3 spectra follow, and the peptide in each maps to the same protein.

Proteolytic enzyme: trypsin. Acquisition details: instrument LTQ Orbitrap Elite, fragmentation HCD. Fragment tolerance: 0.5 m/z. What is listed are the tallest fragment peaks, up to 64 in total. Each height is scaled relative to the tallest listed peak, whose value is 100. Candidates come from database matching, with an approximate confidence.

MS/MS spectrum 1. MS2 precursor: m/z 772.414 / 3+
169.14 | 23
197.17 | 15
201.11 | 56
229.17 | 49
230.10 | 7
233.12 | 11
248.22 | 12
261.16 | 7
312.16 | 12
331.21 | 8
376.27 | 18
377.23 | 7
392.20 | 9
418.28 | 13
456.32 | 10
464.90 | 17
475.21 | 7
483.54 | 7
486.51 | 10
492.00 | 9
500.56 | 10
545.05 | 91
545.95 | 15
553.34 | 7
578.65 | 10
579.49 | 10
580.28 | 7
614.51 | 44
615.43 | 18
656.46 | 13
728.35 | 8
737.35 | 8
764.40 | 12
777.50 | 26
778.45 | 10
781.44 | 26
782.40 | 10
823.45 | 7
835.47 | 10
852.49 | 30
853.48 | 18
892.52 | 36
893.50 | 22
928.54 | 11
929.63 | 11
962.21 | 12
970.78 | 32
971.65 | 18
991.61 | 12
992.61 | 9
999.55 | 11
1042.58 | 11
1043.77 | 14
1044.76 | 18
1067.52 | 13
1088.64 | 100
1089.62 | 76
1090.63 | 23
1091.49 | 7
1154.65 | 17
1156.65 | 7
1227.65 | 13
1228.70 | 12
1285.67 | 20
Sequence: DIFPVKVENNAPVDYPVGITK
Confidence: 99%
Annotated peaks:
201.11  a2
229.17  b2
248.22  y2
376.27  b3
418.28  y4
464.90  b8++
545.05  y10++
614.51  y6 or b11++
777.50  y7
778.45  y7 isotope
781.44  b7-H2O
782.40  b7-H2O isotope
892.52  y8
893.50  y8 isotope
928.54  b8
970.78  y18++
991.61  y9
992.61  y9 isotope
1042.58  b9
1088.64  y10
1089.62  y10 isotope
1156.65  b10
1227.65  b11
1228.70  b11 isotope

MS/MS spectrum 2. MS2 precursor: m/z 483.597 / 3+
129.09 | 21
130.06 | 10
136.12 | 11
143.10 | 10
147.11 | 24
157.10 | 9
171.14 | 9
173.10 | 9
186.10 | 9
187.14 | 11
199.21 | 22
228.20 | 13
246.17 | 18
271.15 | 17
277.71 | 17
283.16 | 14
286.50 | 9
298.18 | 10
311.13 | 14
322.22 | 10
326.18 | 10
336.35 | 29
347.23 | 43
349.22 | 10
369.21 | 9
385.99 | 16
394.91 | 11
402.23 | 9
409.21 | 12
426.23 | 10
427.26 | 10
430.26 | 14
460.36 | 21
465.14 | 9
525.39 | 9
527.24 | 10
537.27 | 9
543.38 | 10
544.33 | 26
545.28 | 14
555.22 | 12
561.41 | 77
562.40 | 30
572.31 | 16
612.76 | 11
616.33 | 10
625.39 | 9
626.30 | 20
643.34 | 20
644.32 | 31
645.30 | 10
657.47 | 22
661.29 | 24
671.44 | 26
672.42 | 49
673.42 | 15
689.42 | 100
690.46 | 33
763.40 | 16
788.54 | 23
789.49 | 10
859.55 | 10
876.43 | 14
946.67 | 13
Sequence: VGNMTSAVQTITVK
Confidence: 99%
Annotated peaks:
129.09  a2 or y1-H2O
147.11  y1
157.10  b2
228.20  y2-H2O
246.17  y2
271.15  b3
347.23  y3
394.91  y7++
402.23  b4
430.26  y8++
460.36  y4
544.33  y5-NH3
561.41  y5
562.40  y5 isotope
661.29  b7
671.44  y6-H2O
672.42  y6-NH3
673.42  y6-NH3 isotope
689.42  y6
690.46  y6 isotope
788.54  y7
789.49  y7 isotope
859.55  y8

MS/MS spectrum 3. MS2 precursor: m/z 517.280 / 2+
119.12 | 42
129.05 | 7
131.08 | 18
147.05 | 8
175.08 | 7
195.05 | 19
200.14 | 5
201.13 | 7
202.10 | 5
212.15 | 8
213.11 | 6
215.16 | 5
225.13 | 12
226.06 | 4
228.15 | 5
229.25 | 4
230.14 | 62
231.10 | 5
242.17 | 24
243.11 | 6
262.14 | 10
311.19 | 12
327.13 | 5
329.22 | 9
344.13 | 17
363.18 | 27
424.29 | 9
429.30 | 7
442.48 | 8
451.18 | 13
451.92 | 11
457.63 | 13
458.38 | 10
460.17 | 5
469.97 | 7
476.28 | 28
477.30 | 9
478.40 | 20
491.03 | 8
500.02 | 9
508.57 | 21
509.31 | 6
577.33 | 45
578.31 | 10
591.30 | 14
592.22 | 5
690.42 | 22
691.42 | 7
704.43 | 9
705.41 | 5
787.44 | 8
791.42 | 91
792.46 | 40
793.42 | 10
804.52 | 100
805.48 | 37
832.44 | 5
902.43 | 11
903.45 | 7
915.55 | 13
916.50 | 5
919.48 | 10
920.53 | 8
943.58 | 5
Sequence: TQNITITDK
Confidence: 99%
Annotated peaks:
129.05  y1-H2O
147.05  y1
212.15  b2-H2O
230.14  b2
262.14  y2
327.13  b3-NH3
344.13  b3
363.18  y3
429.30  a4
476.28  y4
477.30  y4 isotope
508.57  precursor-H2O++
577.33  y5
578.31  y5 isotope
690.42  y6
691.42  y6 isotope
787.44  y7-NH3
804.52  y7
805.48  y7 isotope
915.55  y8-NH3
916.50  y8-NH3 isotope

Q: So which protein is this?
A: Type 3a cellulose-binding domain protein (Ccel_1491, B8I218, Ruminiclostridium cellulolyticum).